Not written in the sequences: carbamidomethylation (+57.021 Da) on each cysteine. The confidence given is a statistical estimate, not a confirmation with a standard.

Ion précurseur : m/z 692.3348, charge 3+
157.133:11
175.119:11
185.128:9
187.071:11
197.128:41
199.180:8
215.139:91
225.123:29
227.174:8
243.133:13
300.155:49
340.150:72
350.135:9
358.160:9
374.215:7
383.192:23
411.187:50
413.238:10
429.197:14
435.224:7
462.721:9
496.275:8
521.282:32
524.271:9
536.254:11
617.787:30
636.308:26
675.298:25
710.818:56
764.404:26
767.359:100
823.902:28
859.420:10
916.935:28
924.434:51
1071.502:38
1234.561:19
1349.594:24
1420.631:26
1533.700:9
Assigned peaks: 175.12 is y1 | 374.22 is y3 | 521.28 is y4 | 636.31 is y5 | 764.40 is y6 | 924.43 is y7 | 462.72 is y7^2 | 1071.50 is y8 | 536.25 is y8^2 | 1234.56 is y9 | 617.79 is y9^2 | 1349.59 is y10 | 675.30 is y10^2 | 1420.63 is y11 | 710.82 is y11^2 | 1533.70 is y12 | 767.36 is y12^2 | 823.90 is y13^2 | 859.42 is y14^2 | 916.94 is y15^2 | 243.13 is b2 | 358.16 is b3 | 429.20 is b4 | 225.12 is b2-18 | 340.15 is b3-18 | 411.19 is b4-18 | 524.27 is b5-18 | 215.14 is a2 | 157.13 is int AI-28 | 185.13 is int AI | 187.07 is int DA | 199.18 is int IL-28 | 227.17 is int IL | 300.16 is int IDA | 350.14 is int ADY | 413.24 is int IDAI
Interpretation: EIDAILADYFCKDFQAR
Reliability: firm
Modified residues: only the fixed ones
Explained intensity: 92%
Backbone bonds with an ion: 14 of 16
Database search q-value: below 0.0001
Neutral mass: 2073.983 Da

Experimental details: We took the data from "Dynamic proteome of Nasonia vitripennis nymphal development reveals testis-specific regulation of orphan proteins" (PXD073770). Organism of origin: Nasonia vitripennis. enzyme=trypsin. Recorded on Q Exactive HF.